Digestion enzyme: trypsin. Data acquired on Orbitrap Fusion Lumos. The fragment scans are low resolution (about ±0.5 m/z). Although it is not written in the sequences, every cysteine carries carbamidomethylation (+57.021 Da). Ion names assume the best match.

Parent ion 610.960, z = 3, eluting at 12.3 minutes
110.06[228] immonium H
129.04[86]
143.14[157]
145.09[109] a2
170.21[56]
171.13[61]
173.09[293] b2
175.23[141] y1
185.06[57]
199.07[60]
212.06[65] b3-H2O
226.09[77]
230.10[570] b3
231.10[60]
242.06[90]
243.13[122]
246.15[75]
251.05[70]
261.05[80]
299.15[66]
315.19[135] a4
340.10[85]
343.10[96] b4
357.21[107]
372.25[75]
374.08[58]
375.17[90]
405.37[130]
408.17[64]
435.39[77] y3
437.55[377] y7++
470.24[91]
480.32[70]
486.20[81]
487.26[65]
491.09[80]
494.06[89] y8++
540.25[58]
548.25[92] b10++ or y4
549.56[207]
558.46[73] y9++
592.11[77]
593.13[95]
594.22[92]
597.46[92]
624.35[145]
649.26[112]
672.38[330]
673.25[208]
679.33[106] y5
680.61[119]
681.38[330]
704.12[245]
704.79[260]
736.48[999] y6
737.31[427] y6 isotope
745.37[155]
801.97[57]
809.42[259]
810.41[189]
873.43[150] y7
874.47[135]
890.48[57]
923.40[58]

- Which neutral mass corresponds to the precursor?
  1829.858 Da [(m/z − 1.00728) × 3].

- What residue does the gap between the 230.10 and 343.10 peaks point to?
  The interval measures 113.00 and matches leucine or isoleucine (L/I), residue mass 113.08.

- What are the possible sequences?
  DGGLQNMELHGMIM[+15.9949]LR
Probability correct: 0.95